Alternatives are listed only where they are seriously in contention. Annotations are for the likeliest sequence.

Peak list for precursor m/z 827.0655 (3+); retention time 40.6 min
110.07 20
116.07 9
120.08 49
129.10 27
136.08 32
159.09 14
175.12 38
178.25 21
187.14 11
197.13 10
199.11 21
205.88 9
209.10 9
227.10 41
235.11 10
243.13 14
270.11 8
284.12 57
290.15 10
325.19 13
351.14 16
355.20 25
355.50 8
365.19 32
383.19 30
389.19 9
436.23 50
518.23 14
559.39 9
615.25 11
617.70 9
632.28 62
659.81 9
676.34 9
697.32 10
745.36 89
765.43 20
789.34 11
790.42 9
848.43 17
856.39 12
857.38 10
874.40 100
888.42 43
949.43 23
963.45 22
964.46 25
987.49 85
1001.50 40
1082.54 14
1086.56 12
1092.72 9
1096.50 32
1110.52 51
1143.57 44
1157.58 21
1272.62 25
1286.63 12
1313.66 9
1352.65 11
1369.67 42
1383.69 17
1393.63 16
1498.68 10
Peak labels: 110.07 imm(H) | 120.08 imm(F) | 175.12 y1 | 199.11 int PE-CO | 209.10 int HA | 227.10 int PE | 243.13 int IE | 284.12 int PEG | 290.15 y2 | 365.19 b3 | 436.23 b4 | 518.23 y4 | 615.25 y5-NH3 | 632.28 y5 | 745.36 y6 | 856.39 y7-H2O | 857.38 y7-NH3 | 874.40 y7 | 949.43 b9 | 987.49 y8 | 1096.50 b10 | 1157.58 y10 | 1286.63 y11 | 1383.69 y12
Peptide: LNHAPEATDFPEGIIELNNNDR 0.99
Mods: none | Chemical formula: C106H163N31O38 | Calculated monoisotopic mass: 2478.1775 Da | Mass error: -1.2 ppm | Intensity explained: 53% | Bonds covered: 13 of 21 | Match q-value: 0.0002 | Protein match: Peptidase (CTM50_06560, A0A2D3NEK4) | Order taken from the database: L1-H3, P5-D9, G13-I14

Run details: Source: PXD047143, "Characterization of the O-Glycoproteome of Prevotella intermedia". Species of origin: Prevotella intermedia ATCC 25611 = DSM 20706. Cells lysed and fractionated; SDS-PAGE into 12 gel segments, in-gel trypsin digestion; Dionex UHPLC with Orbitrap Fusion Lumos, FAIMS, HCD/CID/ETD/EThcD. The sample: strain: ATCC 25611. The peptides result from digestion with trypsin. MS instrument: Orbitrap Fusion Lumos.